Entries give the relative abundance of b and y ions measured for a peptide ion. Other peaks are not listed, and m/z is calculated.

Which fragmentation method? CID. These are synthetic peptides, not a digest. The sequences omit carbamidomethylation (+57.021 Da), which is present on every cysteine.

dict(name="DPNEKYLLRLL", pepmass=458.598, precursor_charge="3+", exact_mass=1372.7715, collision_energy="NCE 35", productMz=[132.102,201.147,213.087,245.186,257.689,292.637,314.231,327.130,374.169,395.763,401.287,430.711,487.253,514.371,524.332,565.304,581.353,584.267,621.846,627.455,629.880,747.331,790.519,860.415,918.614,973.499], rel_int=[1,3,6,7,8,1,15,9,7,7,25,38,7,100,11,3,42,10,15,26,4,18,5,3,1,1], ann=["y(1)","y(3)++","b(2)","y(2)","y(4)++","b(5)++","y(5)++","b(3)","b(6)++","y(6)++","y(3)","b(7)++","b(8)++","y(4)","y(8)++","b(9)++","y(9)++","b(5)","b(10)++","y(5)","y(10)++","b(6)","y(6)","b(7)","y(7)","b(8)"])

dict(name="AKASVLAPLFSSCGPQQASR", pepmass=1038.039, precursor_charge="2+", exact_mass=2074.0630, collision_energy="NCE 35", productMz=[333.188,358.208,457.277,461.247,539.241,543.321,570.361,589.305,641.398,669.317,686.358,695.363,717.843,738.451,743.379,753.362,809.904,851.535,859.438,871.948,902.954,903.410,907.467,950.983,990.442,998.603,1002.520,1077.474,1085.635,1172.667,1224.543,1332.698,1337.627,1389.719,1434.679,1505.717,1614.831,1618.801,1717.869,1742.889,1804.901,1813.927,1875.938,1900.959], rel_int=[1,1,3,1,1,1,9,1,29,1,3,1,2,1,6,2,1,5,1,1,1,5,1,1,9,9,1,15,4,2,9,3,2,2,100,28,1,11,1,1,1,1,1,1], ann=["y(3)","b(4)","b(5)","y(4)","y(10)++","b(11)++","b(6)","y(5)","b(7)","y(12)++","y(6)","b(14)++","y(13)++","b(8)","y(7)","y(14)++","y(15)++","b(9)","y(16)++","b(17)++","y(17)++","y(8)","b(18)++","b(19)++","y(9)","b(10)","y(19)++","y(10)","b(11)","b(12)","y(11)","b(13)","y(12)","b(14)","y(13)","y(14)","b(16)","y(15)","y(16)","b(17)","y(17)","b(18)","y(18)","b(19)"])

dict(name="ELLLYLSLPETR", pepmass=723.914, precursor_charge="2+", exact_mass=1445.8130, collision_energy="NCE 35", productMz=[243.134,276.167,351.693,356.218,405.209,408.235,469.302,489.766,502.262,546.308,602.850,615.346,632.365,659.392,702.378,745.449,815.462,832.482,945.566,978.525,1042.618,1091.609,1171.661,1204.694,1272.709,1317.778], rel_int=[5,4,1,5,1,1,6,1,100,1,4,25,16,3,45,15,36,18,35,33,1,8,1,4,1,1], ann=["b(2)","y(2)","y(6)++","b(3)","y(3)","y(7)++","b(4)","y(8)++","y(4)","y(9)++","y(10)++","y(5)","b(5)","y(11)++","y(6)","b(6)","y(7)","b(7)","b(8)","y(8)","b(9)","y(9)","b(10)","y(10)","b(11)","y(11)"])

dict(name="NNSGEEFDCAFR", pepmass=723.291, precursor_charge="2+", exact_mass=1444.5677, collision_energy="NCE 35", productMz=[229.093,316.125,322.187,373.147,393.224,408.179,502.189,537.221,553.255,565.732,609.248,631.232,666.270,668.282,778.300,815.350,893.327,944.393,1053.358,1073.436,1124.395,1130.457,1217.489,1271.463,1331.532], rel_int=[15,12,20,6,21,1,15,5,51,2,21,26,26,81,10,100,18,88,11,20,7,83,71,11,2], ann=["b(2)","b(3)","y(2)","b(4)","y(3)","y(6)++","b(5)","y(8)++","y(4)","y(9)++","y(10)++","b(6)","y(11)++","y(5)","b(7)","y(6)","b(8)","y(7)","b(9)","y(8)","b(10)","y(9)","y(10)","b(11)","y(11)"])

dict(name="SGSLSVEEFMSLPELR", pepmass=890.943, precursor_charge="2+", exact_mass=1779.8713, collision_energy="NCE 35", productMz=[288.203,345.177,417.246,432.209,496.765,514.298,531.277,561.287,627.382,660.320,675.342,714.414,718.858,775.400,789.362,818.916,845.455,847.427,936.431,992.523,1067.471,1121.566,1154.503,1250.609,1267.588,1349.677,1364.640,1436.709,1493.683,1549.793,1606.767,1693.847], rel_int=[8,1,3,1,3,100,5,3,27,8,3,34,3,6,8,3,21,4,7,18,13,11,11,30,18,5,1,5,3,1,5,1], ann=["y(2)","b(4)","y(3)","b(5)","y(8)++","y(4)","b(6)","y(9)++","y(5)","b(7)","y(11)++","y(6)","y(12)++","y(13)++","b(8)","y(14)++","y(7)","y(15)++","b(9)","y(8)","b(10)","y(9)","b(11)","y(10)","b(12)","y(11)","b(13)","y(12)","b(14)","y(13)","b(15)","y(15)"])

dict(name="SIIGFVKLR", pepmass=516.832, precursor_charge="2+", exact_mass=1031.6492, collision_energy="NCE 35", productMz=[175.119,201.123,258.187,288.203,314.207,331.721,360.232,371.229,373.234,416.298,416.774,473.316,617.366,662.435,719.456,745.461,832.540,858.545,945.624], rel_int=[3,9,1,4,2,5,17,2,1,7,100,5,1,12,49,1,31,3,1], ann=["y(1)","b(2)","y(4)++","y(2)","b(3)","y(5)++","y(6)++","b(4)","b(7)++","y(3)","y(7)++","y(8)++","b(6)","y(5)","y(6)","b(7)","y(7)","b(8)","y(8)"])

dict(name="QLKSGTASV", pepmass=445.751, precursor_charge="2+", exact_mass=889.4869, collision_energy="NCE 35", productMz=[205.118,229.142,242.150,276.155,308.177,325.179,377.203,434.225,457.277,514.298,521.257,615.346,649.352,686.383,762.436,773.415], rel_int=[100,15,40,21,4,25,43,54,1,2,25,18,55,43,12,39], ann=["y(2)","b(4)++","b(2)","y(3)","b(6)++","y(7)++","y(4)","y(5)","b(4)","b(5)","y(6)","b(6)","y(7)","b(7)","y(8)","b(8)"])

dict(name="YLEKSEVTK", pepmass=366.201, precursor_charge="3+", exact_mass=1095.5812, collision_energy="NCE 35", productMz=[147.113,174.118,267.650,277.155,282.155,311.166,346.203,347.229,375.687,406.197,410.724,425.221,467.266,475.745,476.271,534.292,563.304,621.324,691.398,750.367,820.441,849.435,933.525], rel_int=[3,1,1,22,1,1,7,10,2,1,100,1,50,3,3,1,6,1,1,1,1,1,1], ann=["y(1)","y(3)++","b(4)++","b(2)","y(5)++","b(5)++","y(6)++","y(3)","b(6)++","b(3)","y(7)++","b(7)++","y(8)++","b(8)++","y(4)","b(4)","y(5)","b(5)","y(6)","b(6)","y(7)","b(7)","y(8)"])

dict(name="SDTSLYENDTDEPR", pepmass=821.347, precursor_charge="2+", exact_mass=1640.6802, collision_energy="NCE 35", productMz=[272.172,304.114,391.146,401.214,423.683,488.204,504.230,516.241,569.736,617.289,626.278,667.293,669.794,720.318,732.316,777.831,796.336,846.359,910.379,975.401,1025.406,1126.453,1138.465,1241.480,1251.549,1338.581,1370.523,1439.629,1467.576], rel_int=[20,4,2,11,1,1,14,7,1,12,2,19,5,17,12,2,15,41,5,63,7,5,100,15,11,7,24,1,1], ann=["y(2)","b(3)","b(4)","y(3)","y(7)++","y(8)++","b(5)","y(4)","y(9)++","y(5)","y(10)++","b(6)","y(11)++","y(12)++","y(6)","y(13)++","b(7)","y(7)","b(8)","y(8)","b(9)","b(10)","y(9)","b(11)","y(10)","y(11)","b(12)","y(12)","b(13)"])

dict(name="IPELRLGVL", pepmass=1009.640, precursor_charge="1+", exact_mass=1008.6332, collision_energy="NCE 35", productMz=[288.192,340.187,401.276,453.271,557.377,609.372,670.461,722.456,779.477,799.504,878.546,896.556], rel_int=[1,2,1,1,9,11,100,3,3,10,19,40], ann=["y(3)","b(3)","y(4)","b(4)","y(5)","b(5)","y(6)","b(6)","b(7)","y(7)","b(8)","y(8)"])

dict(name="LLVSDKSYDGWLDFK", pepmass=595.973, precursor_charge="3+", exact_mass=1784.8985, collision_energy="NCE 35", productMz=[227.175,294.181,326.244,372.219,383.200,409.208,413.276,440.714,453.750,511.264,522.245,522.292,528.303,539.774,565.761,629.809,632.814,656.398,687.322,689.356,708.372,730.838,743.430,746.870,765.393,780.372,820.404,836.914,880.420,906.493,1021.520,1043.483,1078.542,1130.515,1264.621,1377.705], rel_int=[8,3,2,1,1,1,1,1,1,2,2,2,1,1,1,1,2,1,6,1,1,14,1,3,2,100,4,5,1,1,1,1,1,1,1,1], ann=["b(2)","y(2)","b(3)","b(7)++","y(6)++","y(3)","b(4)","y(7)++","b(8)++","b(9)++","y(8)++","y(4)","b(5)","b(10)++","y(9)++","y(10)++","b(11)++","b(6)","y(11)++","b(12)++","y(5)","y(12)++","b(7)","b(13)++","y(6)","y(13)++","b(14)++","y(14)++","y(7)","b(8)","b(9)","y(8)","b(10)","y(9)","b(11)","b(12)"])

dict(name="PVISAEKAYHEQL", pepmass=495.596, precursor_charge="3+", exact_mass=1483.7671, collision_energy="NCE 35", productMz=[197.128,260.160,310.213,345.166,363.213,380.685,389.203,397.245,398.732,444.732,468.282,480.263,509.254,526.262,544.772,548.793,588.288,597.324,613.314,644.830,677.344,689.325,694.364,725.419,760.362,796.456,888.457,959.520,1017.500,1088.537,1096.579,1175.569,1225.621], rel_int=[21,4,5,1,2,2,5,3,4,6,5,3,2,7,4,14,29,8,21,100,26,7,34,3,10,1,2,1,1,1,1,1,1], ann=["b(2)","y(2)","b(3)","y(5)++","b(7)++","y(6)++","y(3)","b(4)","b(8)++","y(7)++","b(5)","b(9)++","y(8)++","y(4)","y(9)++","b(10)++","y(10)++","b(6)","b(11)++","y(11)++","b(12)++","y(5)","y(12)++","b(7)","y(6)","b(8)","y(7)","b(9)","y(8)","y(9)","b(10)","y(10)","b(11)"])

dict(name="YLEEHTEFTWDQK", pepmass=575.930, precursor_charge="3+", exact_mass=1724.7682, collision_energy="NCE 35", productMz=[275.171,277.155,288.642,336.653,339.166,387.177,390.198,406.197,412.701,451.698,477.222,525.232,527.746,535.240,576.278,596.275,660.796,668.796,672.299,677.325,725.318,726.309,773.346,781.860,790.339,824.394,902.389,953.436,1049.457,1054.484,1150.505,1191.543,1320.585,1336.584,1451.611], rel_int=[6,10,1,1,2,1,2,1,2,4,1,3,1,1,1,2,7,1,1,6,100,27,5,22,1,7,3,1,2,1,1,1,1,1,1], ann=["y(2)","b(2)","y(4)++","b(5)++","y(5)++","b(6)++","y(3)","b(3)","y(6)++","b(7)++","y(7)++","b(8)++","y(8)++","b(4)","y(4)","y(9)++","y(10)++","b(10)++","b(5)","y(5)","y(11)++","b(11)++","b(6)","y(12)++","b(12)++","y(6)","b(7)","y(7)","b(8)","y(8)","b(9)","y(9)","y(10)","b(10)","b(11)"])

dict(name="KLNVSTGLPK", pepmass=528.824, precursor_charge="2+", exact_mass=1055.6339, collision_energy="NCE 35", productMz=[242.186,244.166,258.163,271.668,322.192,350.703,351.213,356.229,357.250,407.245,408.235,414.271,455.298,464.777,515.319,542.330,602.351,643.377,700.399,701.419,813.483,815.462,910.536,928.546], rel_int=[7,53,1,1,1,1,1,3,3,1,1,6,10,1,8,2,42,3,7,24,100,93,3,84], ann=["b(2)","y(2)","y(5)++","b(5)++","b(6)++","b(7)++","y(7)++","b(3)","y(3)","b(8)++","y(8)++","y(4)","b(4)","y(9)++","y(5)","b(5)","y(6)","b(6)","b(7)","y(7)","b(8)","y(8)","b(9)","y(9)"])